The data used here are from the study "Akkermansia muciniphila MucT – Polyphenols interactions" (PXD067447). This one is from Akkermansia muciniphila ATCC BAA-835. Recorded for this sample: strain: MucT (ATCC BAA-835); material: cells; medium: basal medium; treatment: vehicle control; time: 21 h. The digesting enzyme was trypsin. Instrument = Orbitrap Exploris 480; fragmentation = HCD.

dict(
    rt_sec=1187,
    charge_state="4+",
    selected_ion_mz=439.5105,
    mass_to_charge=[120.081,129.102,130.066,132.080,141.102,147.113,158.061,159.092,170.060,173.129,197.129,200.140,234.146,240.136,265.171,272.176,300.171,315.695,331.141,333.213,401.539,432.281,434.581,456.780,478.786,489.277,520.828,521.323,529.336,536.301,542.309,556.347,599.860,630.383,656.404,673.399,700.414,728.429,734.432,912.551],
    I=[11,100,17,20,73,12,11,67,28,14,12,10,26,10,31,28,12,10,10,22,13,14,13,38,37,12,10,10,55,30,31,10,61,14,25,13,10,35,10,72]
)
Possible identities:
1) IWGSLSAKPGKTPVVSK [99%]
Chemical formula: C81H135N21O22; Theoretical neutral mass: 1754.0091 Da; Error: +2.2 ppm; Backbone bonds with an ion: 12 of 16; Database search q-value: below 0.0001; Source protein: Beta-hexosaminidase Amuc_2136 (Amuc_2136, B2UPR7); Protein positions: 441-457; Species: Akkermansia muciniphila; Observed mass: 1754.013 Da; Residues the ladder does not order: I1-W2, G3-S4, P9-K11
Fragment annotation: y1 at 147.113; y2 at 234.146; y3 at 333.213; y4 at 432.281; y5 at 529.336; y5++ at 265.171; y6 at 630.383; y6++ at 315.695; y9 at 912.551; y9++ at 456.780; y10++ at 520.828; y11++ at 556.347; y12++ at 599.860; y13++ at 656.404; y15++ at 728.429; b2 at 300.171; y1-H2O at 129.102; a2 at 272.176; internal-PV at 197.129; internal-AK at 200.140; internal-WGS at 331.141; imm. W at 159.092